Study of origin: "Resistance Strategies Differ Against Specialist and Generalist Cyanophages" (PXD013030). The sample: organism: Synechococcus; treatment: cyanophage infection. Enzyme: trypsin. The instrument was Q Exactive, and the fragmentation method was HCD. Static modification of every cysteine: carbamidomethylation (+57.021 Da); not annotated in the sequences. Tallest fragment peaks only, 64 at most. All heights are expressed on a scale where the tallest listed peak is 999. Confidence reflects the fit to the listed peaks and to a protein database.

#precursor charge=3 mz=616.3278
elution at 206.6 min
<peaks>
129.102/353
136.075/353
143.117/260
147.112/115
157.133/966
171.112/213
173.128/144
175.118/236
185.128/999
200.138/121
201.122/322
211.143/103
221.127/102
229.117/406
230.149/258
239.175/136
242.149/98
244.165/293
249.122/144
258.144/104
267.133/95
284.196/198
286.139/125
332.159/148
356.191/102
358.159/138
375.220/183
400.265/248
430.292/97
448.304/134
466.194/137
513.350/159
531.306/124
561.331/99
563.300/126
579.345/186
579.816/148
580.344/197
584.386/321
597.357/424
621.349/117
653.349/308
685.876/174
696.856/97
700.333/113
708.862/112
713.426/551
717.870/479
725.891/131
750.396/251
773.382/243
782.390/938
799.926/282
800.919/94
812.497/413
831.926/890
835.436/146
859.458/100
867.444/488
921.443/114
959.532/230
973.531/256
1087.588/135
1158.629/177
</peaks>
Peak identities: 185.128 (b2) | 157.133 (a2) | 782.390 (y13 2+) | 831.926 (y14 2+) | 713.426 (y6) | 867.444 (y15 2+) | 717.870 (y12 2+) | 812.497 (y7) | 229.117 (internal VE) | 129.102 (y1-H2O) | 201.122 (internal VE-CO) | 584.386 (y5) | 653.349 (y11 2+) | 244.165 (y2) | 799.926 (y14-CH4SO 2+) | 143.117 (internal AV-CO) | 750.396 (y13-CH4SO 2+) | 400.265 (y3) | 773.382 (y13-H2O 2+) | 959.532 (y8) | 171.112 (internal AV) | 284.196 (b3) | 1158.629 (y10) | 685.876 (y12-CH4SO 2+) | 513.350 (y4) | 579.816 (y10 2+) | 358.159 (internal VEE) | 1087.588 (y9) | 621.349 (y11-CH4SO 2+) | 147.112 (y1) | 708.862 (y12-H2O 2+)
Match: LAVEEFAQM(+15.99)VEALRPK
Match confidence: 0.99
Modified residues: oxidation on M9
Molecular formula: C82H135N21O25S
Precursor error: -2.3 ppm
Explained intensity: 69%
Backbone bonds with an ion: 15 of 15
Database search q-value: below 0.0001
Measured neutral mass: 1845.962 Da
Residues the ladder does not order: none